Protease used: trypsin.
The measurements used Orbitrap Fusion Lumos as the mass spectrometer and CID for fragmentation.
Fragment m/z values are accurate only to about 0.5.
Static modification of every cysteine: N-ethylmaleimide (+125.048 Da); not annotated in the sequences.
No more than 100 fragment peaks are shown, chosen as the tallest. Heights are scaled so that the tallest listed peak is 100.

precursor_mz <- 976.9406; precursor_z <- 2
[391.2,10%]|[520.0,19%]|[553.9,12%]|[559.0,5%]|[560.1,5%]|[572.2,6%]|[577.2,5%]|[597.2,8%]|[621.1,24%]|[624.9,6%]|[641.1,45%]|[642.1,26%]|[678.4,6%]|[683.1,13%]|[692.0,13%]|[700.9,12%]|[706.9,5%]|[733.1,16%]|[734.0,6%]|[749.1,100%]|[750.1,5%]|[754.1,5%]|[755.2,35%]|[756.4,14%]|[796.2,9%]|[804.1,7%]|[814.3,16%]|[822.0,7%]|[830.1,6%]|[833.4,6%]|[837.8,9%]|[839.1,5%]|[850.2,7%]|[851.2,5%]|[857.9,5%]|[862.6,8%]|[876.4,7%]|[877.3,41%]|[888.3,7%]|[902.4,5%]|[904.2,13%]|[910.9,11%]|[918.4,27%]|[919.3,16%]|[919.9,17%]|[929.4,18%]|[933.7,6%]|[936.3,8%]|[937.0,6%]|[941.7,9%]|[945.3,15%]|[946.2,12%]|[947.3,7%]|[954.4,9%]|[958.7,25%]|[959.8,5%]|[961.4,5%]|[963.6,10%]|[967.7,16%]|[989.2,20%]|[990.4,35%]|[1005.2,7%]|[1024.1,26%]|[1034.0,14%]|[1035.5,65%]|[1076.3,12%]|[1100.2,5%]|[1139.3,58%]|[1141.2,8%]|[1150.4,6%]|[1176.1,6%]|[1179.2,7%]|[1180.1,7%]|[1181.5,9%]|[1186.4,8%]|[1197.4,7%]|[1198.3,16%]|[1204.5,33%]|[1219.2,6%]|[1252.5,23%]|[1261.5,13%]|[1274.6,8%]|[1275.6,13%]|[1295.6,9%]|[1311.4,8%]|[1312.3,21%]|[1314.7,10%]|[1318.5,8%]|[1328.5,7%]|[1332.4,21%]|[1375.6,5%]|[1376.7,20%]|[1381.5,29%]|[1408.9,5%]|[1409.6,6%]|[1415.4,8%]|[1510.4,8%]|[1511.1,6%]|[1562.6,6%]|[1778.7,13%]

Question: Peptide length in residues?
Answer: It contains 17 residues.

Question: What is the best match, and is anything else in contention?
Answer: EAELEELDFQGATEESR (99%)

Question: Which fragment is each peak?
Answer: 391.2 (y_3), 520.0 (y_4), 553.9 (b_5-H2O), 572.2 (b_5), 621.1 (y_5), 683.1 (b_6-H2O), 692.0 (y_6), 749.1 (y_7), 750.1 (y_7 M+1), 796.2 (b_7-H2O), 814.3 (b_7), 877.3 (y_8), 929.4 (b_8), 967.7 (precursor-H2O^2), 1024.1 (y_9), 1076.3 (b_9), 1139.3 (y_10), 1186.4 (b_10-H2O), 1204.5 (b_10), 1252.5 (y_11), 1261.5 (b_11), 1332.4 (b_12), 1381.5 (y_12), 1415.4 (b_13-H2O), 1510.4 (y_13), 1562.6 (b_14), 1778.7 (b_16)